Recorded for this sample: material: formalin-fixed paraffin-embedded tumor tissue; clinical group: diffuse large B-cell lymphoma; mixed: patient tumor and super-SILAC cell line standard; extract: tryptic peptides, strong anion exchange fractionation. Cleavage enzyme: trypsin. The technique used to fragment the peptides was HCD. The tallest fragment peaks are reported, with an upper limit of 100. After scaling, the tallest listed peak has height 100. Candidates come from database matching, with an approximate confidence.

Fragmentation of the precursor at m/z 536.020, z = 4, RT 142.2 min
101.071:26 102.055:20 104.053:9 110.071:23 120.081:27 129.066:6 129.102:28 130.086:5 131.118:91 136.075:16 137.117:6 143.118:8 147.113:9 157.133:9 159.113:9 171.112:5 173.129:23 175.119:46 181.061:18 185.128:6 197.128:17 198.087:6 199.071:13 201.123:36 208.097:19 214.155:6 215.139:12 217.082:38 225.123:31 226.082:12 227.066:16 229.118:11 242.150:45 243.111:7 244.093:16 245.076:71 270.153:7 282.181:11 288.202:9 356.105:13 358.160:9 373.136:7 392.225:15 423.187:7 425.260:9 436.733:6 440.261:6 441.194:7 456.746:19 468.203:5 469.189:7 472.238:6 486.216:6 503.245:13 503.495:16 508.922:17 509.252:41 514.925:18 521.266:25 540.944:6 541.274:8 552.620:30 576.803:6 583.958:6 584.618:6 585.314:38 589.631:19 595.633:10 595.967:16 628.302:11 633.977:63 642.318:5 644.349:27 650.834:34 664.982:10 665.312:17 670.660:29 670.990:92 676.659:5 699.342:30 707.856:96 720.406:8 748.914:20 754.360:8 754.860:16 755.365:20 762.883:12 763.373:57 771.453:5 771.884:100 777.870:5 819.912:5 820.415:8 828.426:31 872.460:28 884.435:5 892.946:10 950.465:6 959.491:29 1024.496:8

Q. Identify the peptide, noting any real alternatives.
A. LQDEIQNMKEEMARHLR
Estimated probability: 99%
Other possibilities: none in contention

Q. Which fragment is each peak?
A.
y1 +R: 175.12
y2 +L: 288.20
y3 +H: 425.26
y6^2+ +MAR: 392.23
y7^2+ +E: 456.75
y8^2+ +E: 521.27
y9^2+ +K: 585.31
y10^2+ +M: 650.83
y11^2+ +N: 707.86
y11^3+: 472.24
y12^2+ +Q: 771.88
y12^3+: 514.93
y13^2+ +I: 828.43
y13^3+: 552.62
y14^2+ +E: 892.95
y14^3+: 595.63
y15^2+ +D: 950.47
y15^3+: 633.98
y16^3+ +Q: 676.66
b2 +LQ: 242.15
b4 +DE: 486.22
y8-NH3: 1024.50
y9-NH3^2+: 576.80
y10-NH3^2+: 642.32
y11-NH3^2+: 699.34
y12-H2O^2+: 762.88
y12-NH3^2+: 763.37
y13-NH3^2+: 819.91
y14-NH3^2+: 884.44
b2-NH3: 225.12
b4-NH3: 469.19
a2: 214.16
int DE-CO: 217.08
int DE-H2O: 227.07
int QN: 243.11
int QD: 244.09
int DE: 245.08
int DEI: 358.16
int QDE: 373.14
Imm-Q: 101.07
Imm-E: 102.06
Imm-M: 104.05
Imm-H: 110.07
y14^3+ M+1: 595.97
y13-NH3^2+ M+1: 820.42

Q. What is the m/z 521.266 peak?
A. m/z 521.266 is assigned as y8^2+, that is, the last 8 residues (EEMARHLR), charge 2+.

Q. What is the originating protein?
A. Vimentin (VIM, P08670), residues 365 to 381.